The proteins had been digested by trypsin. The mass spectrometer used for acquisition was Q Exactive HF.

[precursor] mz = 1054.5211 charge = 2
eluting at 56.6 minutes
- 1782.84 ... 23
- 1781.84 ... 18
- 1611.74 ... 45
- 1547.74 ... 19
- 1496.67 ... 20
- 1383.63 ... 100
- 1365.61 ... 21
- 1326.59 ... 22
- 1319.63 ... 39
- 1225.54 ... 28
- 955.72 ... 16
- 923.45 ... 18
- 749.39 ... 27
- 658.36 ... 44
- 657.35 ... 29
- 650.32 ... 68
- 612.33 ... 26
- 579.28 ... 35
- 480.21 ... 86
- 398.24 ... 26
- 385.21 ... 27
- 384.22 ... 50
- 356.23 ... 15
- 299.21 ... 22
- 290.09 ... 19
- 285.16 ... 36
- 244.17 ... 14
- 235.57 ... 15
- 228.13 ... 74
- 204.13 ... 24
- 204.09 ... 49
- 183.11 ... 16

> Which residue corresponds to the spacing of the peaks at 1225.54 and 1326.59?
For a gap of 101.05, the match is threonine (T), with residue mass 101.05.

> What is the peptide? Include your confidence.
GAVVGIDLGTTNSC[Propionamide]VAVM[Oxidation]EGK [high, 99%]

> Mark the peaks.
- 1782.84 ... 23 y17 isotope
- 1781.84 ... 18 y17
- 1611.74 ... 45 y15
- 1547.74 ... 19 y15-CH4SO
- 1496.67 ... 20 n/a
- 1383.63 ... 100 y13
- 1365.61 ... 21 y13-H2O
- 1326.59 ... 22 y12
- 1319.63 ... 39 n/a
- 1225.54 ... 28 y11
- 955.72 ... 16 n/a
- 923.45 ... 18 n/a
- 749.39 ... 27 y7
- 658.36 ... 44 n/a
- 657.35 ... 29 n/a
- 650.32 ... 68 y6
- 612.33 ... 26 b7
- 579.28 ... 35 y5
- 480.21 ... 86 y4
- 398.24 ... 26 n/a
- 385.21 ... 27 internal VGID
- 384.22 ... 50 b5
- 356.23 ... 15 a5
- 299.21 ... 22 n/a
- 290.09 ... 19 n/a
- 285.16 ... 36 n/a
- 244.17 ... 14 n/a
- 235.57 ... 15 n/a
- 228.13 ... 74 b3
- 204.13 ... 24 y2
- 204.09 ... 49 n/a
- 183.11 ... 16 n/a

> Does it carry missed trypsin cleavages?
No missed sites.

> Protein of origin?
Stress-70 protein, mitochondrial (HSPA9, Q3ZCH0), residues 53 to 73.